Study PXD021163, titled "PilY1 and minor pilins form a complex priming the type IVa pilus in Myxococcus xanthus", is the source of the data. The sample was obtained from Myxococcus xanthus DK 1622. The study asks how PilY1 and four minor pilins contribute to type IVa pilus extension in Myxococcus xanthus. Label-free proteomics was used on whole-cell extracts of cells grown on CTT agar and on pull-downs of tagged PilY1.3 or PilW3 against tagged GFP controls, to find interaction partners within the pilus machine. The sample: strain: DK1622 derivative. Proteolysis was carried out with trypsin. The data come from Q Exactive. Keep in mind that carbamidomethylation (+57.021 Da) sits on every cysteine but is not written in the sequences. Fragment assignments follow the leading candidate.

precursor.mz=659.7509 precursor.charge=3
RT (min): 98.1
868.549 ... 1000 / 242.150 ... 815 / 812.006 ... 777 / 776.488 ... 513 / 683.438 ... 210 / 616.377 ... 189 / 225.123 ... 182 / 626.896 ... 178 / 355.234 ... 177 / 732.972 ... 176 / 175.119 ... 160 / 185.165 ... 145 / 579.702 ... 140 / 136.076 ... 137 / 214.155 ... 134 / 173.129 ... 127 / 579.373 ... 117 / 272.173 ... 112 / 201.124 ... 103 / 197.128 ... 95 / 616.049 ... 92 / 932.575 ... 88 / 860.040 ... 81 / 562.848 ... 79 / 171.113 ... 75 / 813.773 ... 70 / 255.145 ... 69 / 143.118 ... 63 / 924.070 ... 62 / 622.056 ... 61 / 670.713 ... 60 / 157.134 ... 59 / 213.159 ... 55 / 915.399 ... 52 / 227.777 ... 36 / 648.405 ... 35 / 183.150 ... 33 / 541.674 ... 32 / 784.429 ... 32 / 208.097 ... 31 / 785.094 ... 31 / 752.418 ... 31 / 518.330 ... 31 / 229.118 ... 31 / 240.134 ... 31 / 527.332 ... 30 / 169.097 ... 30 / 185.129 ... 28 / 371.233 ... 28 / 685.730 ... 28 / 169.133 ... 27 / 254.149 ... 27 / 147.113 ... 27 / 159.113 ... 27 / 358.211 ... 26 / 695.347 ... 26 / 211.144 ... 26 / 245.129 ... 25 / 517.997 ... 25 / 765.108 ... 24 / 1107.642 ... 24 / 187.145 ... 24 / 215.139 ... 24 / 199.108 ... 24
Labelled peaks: internal-AV-CO = 143.118, internal-LA-CO = 157.134, internal-VP-CO = 169.133, internal-AV = 171.113, y1 = 175.119, internal-LA = 185.129, internal-VL-CO = 185.165, internal-VP = 197.128, internal-VL = 213.159, a2 = 214.155, b2-NH3 = 225.123, b2 = 242.150, y2-NH3 = 255.145, y2 = 272.173, b3 = 355.234, y9-H2O²⁺ = 518.330, y9²⁺ = 527.332, y15³⁺ = 541.674, y10²⁺ = 562.848, y16³⁺ = 579.373, y16³⁺ iso1 = 579.702, y17³⁺ = 622.056, y11²⁺ = 626.896, y12²⁺ = 683.438, y13²⁺ = 732.972, y14²⁺ = 776.488, y15²⁺ = 812.006, y16-NH3²⁺ = 860.040, y16²⁺ = 868.549, y17-NH3²⁺ = 924.070, y17²⁺ = 932.575
Shortlist:
1. LQLASVLKAVVSQRLVPR (99%)
Mods: none
Chemical formula: C89H161N27O23
Monoisotopic mass: 1976.2259 Da
Bonds covered: 11 of 17
Protein match: Twitching mobility protein (pilT, Q1DAU3)
Measured neutral mass: 1976.231 Da